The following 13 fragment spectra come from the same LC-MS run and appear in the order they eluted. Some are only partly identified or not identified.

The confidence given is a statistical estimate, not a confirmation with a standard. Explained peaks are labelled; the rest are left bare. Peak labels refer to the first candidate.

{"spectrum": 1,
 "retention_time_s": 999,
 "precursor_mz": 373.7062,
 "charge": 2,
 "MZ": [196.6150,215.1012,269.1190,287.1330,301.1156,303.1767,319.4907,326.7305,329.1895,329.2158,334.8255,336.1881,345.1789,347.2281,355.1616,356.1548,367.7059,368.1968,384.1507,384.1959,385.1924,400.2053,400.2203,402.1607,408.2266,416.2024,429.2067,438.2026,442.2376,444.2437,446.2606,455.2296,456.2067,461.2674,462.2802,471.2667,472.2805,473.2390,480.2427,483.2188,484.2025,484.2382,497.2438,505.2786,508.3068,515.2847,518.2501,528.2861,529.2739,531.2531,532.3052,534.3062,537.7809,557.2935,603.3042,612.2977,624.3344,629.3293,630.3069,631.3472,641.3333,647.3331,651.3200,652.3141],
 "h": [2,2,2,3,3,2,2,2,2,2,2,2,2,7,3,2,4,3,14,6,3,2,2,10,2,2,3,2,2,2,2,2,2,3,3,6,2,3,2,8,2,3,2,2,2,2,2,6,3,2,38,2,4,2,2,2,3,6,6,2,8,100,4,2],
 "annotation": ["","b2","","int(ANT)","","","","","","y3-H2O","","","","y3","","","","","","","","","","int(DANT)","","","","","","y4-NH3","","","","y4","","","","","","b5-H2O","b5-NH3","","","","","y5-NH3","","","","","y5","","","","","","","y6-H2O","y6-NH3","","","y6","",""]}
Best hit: VDANTVK
Conf.: very likely
Elemental formula: C31H55N9O12 | Cleavages seen: 4 of 6 | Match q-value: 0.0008 | Organism: Phocaeicola dorei | Neutral mass: 745.398 Da | Stretches of unproven order: T5-K7

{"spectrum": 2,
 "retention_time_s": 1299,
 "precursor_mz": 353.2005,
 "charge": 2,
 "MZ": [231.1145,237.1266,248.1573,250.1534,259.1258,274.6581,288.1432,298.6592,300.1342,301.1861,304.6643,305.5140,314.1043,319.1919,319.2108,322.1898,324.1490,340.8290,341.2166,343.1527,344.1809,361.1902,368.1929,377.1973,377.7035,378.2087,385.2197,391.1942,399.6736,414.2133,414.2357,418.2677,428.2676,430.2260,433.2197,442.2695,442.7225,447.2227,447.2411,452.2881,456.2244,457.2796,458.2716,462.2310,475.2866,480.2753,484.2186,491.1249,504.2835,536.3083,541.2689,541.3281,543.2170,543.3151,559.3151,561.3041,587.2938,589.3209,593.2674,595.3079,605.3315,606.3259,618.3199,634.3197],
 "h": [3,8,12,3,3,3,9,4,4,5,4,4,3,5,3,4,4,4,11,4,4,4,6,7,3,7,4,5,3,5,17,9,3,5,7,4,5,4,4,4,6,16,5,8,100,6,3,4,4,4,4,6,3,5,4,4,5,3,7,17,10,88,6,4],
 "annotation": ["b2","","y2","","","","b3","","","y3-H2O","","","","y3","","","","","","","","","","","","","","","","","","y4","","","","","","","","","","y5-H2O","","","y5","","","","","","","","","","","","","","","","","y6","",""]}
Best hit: VMGVATK
Conf.: near certain
Elemental formula: C30H56N8O9S | Cleavages seen: 5 of 6 | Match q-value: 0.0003 | Neutral mass: 704.386 Da | Stretches of unproven order: T6-K7

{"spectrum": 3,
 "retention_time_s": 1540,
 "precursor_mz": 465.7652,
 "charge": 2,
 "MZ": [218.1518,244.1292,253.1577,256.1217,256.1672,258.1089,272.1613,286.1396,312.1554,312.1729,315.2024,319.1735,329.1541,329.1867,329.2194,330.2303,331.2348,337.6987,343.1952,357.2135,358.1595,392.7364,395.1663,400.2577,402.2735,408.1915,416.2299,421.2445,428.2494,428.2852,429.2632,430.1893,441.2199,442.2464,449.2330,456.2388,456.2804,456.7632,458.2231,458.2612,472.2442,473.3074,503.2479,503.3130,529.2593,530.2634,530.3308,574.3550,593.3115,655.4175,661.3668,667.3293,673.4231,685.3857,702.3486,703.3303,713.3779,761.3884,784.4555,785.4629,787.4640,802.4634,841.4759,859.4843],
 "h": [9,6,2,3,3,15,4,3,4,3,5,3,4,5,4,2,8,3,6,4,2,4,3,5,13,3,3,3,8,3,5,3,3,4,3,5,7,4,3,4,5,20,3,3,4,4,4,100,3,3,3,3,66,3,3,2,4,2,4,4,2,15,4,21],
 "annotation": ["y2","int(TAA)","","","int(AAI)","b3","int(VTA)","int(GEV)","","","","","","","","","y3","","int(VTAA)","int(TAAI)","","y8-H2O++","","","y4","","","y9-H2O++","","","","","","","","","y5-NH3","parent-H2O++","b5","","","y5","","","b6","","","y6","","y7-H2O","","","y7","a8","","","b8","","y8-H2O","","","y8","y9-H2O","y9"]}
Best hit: AGEVTAAIAK
Conf.: near certain
Elemental formula: C40H71N11O14 | Cleavages seen: 8 of 9 | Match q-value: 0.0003 | Organism: Phocaeicola dorei | Neutral mass: 929.516 Da | Stretches of unproven order: A9-K10

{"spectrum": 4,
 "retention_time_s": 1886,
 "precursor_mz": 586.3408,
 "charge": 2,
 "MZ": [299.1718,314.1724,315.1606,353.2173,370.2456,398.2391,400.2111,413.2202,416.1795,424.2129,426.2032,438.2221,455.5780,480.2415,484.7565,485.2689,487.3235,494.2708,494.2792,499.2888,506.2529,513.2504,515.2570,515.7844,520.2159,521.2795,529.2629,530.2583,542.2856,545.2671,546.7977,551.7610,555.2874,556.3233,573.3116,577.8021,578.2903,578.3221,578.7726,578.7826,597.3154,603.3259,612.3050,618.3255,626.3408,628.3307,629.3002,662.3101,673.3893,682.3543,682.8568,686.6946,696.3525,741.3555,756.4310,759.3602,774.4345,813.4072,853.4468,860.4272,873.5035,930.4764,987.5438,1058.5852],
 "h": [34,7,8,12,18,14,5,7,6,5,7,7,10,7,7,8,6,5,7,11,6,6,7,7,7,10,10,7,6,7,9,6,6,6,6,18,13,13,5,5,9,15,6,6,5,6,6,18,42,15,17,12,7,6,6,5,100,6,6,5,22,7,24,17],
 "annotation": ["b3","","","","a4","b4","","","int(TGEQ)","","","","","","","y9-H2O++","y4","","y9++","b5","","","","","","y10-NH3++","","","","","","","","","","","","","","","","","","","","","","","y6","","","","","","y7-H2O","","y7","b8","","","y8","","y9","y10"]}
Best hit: IANVTGEQIVK
Conf.: near certain
Elemental formula: C51H90N14O17 | Cleavages seen: 7 of 10 | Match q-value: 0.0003 | Organism: Phocaeicola dorei | Neutral mass: 1170.667 Da | Stretches of unproven order: G6-E7, I9-K11

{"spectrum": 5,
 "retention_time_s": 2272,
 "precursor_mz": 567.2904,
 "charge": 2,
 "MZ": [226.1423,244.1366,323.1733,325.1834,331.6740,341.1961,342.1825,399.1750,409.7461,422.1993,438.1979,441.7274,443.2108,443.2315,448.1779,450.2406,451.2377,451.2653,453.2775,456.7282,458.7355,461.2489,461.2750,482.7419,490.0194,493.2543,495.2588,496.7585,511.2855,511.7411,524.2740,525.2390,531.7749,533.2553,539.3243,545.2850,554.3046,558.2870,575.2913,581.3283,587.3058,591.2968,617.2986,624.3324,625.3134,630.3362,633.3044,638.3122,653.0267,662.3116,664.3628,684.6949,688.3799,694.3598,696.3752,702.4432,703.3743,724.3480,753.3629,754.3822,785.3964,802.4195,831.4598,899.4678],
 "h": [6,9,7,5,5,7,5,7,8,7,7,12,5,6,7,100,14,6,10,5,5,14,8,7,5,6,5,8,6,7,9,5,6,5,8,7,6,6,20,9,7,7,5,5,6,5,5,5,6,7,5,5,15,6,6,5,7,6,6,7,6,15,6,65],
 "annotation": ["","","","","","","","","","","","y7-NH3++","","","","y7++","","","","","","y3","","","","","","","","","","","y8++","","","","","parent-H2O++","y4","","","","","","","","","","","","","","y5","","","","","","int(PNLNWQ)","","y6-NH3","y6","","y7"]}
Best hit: AYPNLNWQK
Conf.: near certain
Elemental formula: C53H76N14O14 | Cleavages seen: 6 of 8 | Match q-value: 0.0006 | Neutral mass: 1132.566 Da | Stretches of unproven order: W7-K9

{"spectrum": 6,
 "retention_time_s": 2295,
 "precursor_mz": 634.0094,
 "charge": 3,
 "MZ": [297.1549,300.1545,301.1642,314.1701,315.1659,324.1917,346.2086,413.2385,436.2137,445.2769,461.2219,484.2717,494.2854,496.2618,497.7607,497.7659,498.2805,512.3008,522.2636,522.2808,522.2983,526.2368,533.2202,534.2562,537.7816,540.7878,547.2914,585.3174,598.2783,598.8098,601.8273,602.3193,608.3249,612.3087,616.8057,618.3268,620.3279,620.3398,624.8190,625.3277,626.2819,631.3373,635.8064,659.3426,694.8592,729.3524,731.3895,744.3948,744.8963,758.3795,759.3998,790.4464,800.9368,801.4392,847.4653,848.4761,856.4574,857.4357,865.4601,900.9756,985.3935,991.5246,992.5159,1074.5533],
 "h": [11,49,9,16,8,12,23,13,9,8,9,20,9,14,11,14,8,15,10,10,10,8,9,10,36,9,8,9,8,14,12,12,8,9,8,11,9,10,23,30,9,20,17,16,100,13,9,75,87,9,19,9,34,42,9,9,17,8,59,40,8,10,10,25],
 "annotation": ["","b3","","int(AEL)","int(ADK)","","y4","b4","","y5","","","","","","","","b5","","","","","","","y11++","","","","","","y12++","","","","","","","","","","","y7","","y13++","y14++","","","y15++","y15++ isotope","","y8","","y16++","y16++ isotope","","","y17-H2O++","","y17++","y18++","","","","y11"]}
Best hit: VAELVADKPAFQDAVAAGK
Conf.: near certain
Elemental formula: C85H138N22O27 | Cleavages seen: 12 of 18 | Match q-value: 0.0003 | Neutral mass: 1899.006 Da | Stretches of unproven order: P9-F11, D13-A14, A16-K19

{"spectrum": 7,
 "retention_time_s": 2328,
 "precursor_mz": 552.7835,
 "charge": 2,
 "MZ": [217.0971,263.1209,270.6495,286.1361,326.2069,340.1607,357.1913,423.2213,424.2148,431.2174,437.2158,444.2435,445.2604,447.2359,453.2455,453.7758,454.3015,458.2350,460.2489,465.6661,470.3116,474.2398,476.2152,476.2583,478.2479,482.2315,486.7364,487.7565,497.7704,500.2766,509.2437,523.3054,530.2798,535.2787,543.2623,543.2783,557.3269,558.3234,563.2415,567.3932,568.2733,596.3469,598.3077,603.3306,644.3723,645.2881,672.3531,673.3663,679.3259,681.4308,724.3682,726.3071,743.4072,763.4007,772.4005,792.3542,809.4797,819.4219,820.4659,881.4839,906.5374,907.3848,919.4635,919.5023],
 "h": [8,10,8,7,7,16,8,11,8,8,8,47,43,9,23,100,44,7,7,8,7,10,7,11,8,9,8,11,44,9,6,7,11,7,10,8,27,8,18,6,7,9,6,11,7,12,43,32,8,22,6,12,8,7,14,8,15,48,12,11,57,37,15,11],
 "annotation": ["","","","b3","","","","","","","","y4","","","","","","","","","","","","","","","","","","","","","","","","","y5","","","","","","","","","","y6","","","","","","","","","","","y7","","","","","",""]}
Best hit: GEVFDIPAEK
Conf.: very likely
Elemental formula: C50H77N11O17 | Cleavages seen: 4 of 9 | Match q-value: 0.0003 | Neutral mass: 1103.552 Da | Stretches of unproven order: G1-V3, P7-K10

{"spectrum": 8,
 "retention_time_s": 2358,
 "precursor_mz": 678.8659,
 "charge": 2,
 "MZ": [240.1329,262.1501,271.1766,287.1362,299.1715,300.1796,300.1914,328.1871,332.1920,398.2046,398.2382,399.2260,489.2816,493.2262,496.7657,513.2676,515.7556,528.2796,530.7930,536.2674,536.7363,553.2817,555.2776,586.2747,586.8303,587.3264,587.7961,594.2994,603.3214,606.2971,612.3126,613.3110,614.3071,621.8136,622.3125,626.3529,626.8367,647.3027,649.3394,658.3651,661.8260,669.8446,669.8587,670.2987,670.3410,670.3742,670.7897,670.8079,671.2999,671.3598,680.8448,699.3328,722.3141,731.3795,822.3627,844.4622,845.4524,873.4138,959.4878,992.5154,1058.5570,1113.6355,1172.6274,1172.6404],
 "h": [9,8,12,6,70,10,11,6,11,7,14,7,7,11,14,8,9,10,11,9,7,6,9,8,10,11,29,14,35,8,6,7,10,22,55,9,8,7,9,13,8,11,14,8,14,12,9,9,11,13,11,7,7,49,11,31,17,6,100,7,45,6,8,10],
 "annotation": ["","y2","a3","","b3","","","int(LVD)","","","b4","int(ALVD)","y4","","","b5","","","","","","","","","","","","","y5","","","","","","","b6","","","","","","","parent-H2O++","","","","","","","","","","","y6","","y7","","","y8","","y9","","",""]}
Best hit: NALVDIQNNISR
Conf.: near certain
Elemental formula: C56H97N19O20 | Cleavages seen: 7 of 11 | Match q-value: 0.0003 | Organism: Phocaeicola dorei | Neutral mass: 1355.717 Da | Stretches of unproven order: N1-L3, N9-I10, S11-R12

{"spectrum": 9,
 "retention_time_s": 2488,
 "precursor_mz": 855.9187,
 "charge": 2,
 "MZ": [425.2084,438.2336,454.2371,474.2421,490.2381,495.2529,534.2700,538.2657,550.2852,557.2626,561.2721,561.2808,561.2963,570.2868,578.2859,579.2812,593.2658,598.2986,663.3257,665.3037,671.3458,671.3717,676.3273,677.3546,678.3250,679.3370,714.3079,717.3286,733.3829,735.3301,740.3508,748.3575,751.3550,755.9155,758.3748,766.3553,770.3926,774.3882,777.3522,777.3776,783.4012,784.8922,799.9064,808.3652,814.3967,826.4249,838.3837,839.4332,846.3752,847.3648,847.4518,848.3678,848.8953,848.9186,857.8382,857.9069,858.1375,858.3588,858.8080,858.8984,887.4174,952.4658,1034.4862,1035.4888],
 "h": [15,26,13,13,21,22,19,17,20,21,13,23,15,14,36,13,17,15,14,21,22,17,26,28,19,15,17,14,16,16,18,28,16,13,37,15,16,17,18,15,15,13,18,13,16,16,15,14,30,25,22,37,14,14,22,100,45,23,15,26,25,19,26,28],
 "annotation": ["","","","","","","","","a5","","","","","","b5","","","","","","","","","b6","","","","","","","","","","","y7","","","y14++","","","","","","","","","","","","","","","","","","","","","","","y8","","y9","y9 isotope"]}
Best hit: YLETAVFEPTNAEAR
Conf.: very likely
Elemental formula: C76H115N19O26 | Cleavages seen: 5 of 14 | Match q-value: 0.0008 | Neutral mass: 1709.823 Da | Stretches of unproven order: L2-A5, P9-R15

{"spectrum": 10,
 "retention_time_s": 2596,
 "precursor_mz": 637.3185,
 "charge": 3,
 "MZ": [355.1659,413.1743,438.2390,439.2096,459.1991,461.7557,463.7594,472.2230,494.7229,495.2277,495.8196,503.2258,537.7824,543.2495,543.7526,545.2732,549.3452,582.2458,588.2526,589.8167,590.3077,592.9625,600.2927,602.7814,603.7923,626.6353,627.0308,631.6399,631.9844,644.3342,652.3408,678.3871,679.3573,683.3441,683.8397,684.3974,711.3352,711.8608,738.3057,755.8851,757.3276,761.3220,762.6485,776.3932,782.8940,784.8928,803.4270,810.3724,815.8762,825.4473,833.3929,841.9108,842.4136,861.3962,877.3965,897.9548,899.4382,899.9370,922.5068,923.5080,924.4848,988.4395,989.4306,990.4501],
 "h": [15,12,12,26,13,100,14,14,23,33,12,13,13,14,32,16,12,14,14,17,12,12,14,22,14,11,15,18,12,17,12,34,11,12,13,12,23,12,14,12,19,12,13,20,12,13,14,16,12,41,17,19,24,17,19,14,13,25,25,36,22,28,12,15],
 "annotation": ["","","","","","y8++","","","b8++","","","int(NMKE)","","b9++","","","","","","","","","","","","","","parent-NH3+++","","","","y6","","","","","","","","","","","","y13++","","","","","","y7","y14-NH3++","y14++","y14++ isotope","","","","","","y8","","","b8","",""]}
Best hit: LNMKEEDQPFMTVSLK
Conf.: very likely
Elemental formula: C83H136N20O27S2 | Cleavages seen: 5 of 15 | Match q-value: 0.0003 | Organism: Phocaeicola dorei | Neutral mass: 1908.934 Da | Stretches of unproven order: L1-N2, K4-Q8, M11-K16

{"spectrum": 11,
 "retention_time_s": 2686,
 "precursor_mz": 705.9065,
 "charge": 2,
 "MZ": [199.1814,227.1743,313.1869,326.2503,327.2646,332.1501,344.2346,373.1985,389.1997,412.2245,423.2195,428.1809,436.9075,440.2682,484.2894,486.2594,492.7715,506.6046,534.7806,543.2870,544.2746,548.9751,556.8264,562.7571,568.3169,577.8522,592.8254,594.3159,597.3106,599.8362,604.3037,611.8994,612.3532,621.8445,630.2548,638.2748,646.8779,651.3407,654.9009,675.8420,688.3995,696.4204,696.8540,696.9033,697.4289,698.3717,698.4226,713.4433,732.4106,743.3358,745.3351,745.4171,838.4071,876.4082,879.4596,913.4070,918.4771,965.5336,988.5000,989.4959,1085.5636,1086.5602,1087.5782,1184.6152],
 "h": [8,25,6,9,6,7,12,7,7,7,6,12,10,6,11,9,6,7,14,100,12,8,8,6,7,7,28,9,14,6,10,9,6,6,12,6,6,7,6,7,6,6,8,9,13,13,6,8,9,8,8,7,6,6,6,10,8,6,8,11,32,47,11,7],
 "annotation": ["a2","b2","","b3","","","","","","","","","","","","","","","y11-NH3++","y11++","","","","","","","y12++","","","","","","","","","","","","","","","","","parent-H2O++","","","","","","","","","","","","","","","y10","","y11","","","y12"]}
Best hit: ILVPASDGAMIPVK
Conf.: toss-up
Neutral mass: 1409.798 Da

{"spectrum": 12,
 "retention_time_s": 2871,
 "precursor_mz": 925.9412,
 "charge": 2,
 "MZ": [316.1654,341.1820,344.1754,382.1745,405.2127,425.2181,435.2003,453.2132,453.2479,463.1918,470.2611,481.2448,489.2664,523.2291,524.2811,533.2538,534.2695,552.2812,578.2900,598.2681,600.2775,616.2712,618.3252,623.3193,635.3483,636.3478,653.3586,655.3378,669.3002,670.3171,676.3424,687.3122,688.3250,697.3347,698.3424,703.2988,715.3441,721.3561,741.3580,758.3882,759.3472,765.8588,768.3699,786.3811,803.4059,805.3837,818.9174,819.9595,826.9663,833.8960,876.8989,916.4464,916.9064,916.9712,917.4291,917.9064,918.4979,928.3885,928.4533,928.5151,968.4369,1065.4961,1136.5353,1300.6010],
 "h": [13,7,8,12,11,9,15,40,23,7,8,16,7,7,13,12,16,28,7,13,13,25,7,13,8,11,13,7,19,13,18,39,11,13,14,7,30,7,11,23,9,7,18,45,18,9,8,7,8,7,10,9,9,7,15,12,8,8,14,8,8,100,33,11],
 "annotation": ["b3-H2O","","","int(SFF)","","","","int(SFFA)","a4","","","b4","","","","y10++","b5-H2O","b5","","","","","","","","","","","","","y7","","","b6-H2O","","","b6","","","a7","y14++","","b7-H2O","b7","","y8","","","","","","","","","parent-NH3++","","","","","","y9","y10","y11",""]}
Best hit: VSFFAYAPYESNVSGGR
Conf.: near certain
Elemental formula: C85H119N21O26 | Cleavages seen: 8 of 16 | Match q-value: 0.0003 | Neutral mass: 1849.868 Da | Stretches of unproven order: V1-F3, S11-R17

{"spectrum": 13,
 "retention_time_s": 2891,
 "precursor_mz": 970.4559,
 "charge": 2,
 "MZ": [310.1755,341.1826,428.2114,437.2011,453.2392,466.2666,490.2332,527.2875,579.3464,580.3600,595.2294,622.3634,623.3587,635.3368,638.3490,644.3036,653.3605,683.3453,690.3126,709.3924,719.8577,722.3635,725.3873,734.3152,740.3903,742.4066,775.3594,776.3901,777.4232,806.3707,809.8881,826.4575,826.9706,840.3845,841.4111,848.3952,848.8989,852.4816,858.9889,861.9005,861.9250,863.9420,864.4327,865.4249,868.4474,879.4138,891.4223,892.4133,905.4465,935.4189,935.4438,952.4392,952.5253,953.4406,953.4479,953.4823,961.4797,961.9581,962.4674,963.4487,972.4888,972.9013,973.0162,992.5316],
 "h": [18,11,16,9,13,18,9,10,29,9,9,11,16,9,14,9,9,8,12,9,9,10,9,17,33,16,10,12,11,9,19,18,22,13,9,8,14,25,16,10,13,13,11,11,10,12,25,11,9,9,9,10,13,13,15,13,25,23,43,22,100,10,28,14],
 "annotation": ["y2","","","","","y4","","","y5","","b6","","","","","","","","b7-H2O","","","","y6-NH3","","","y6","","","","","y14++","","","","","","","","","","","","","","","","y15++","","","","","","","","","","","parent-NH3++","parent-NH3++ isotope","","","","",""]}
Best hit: ASYGTDLDNNFYLGVYK
Conf.: very likely
Elemental formula: C89H126N20O29 | Cleavages seen: 7 of 16 | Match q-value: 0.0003 | Neutral mass: 1938.897 Da | Stretches of unproven order: A1-S2, G4-D6, L7-F11, G14-V15, Y16-K17

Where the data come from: Taxon: Phocaeicola dorei CL02T00C15. Sample details: strain: CL02T00C15; medium: SAB+ broth. Proteolytic enzyme: trypsin. MS/MS acquired on timsTOF Pro.